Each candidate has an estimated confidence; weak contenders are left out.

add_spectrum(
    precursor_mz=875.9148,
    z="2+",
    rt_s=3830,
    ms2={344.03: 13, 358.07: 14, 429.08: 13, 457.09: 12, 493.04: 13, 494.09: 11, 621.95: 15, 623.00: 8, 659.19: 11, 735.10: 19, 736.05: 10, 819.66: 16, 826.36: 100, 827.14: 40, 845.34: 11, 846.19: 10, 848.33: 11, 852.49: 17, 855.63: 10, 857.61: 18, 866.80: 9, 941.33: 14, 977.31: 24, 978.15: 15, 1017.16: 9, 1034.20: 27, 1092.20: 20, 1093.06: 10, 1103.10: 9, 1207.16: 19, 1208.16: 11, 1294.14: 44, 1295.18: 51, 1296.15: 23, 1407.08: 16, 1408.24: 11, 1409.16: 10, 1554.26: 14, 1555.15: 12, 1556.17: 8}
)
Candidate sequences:
1) VPFISDDLELEC(cam)EGK (medium)
2) VPFISDDLEIEC(cam)EGK (very low)
Precursor neutral mass: 1749.815 Da
Interpreted peaks, taking the likeliest candidate:
826.36 y14++
1294.14 y11
977.31 y8
1092.20 y9
1207.16 y10
735.10 y6
978.15 y8 M+1
621.95 y5
1554.26 y13
493.04 y4
344.03 b3
429.08 a4
1555.15 y13 M+1
457.09 b4
1208.16 y10 M+1
659.19 b6
1093.06 y9 M+1
736.05 y6 M+1
866.80 parent-H2O++

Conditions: Protein digestion was performed with trypsin. Which fragmentation method? CID. Fragment m/z values are accurate only to about 0.5.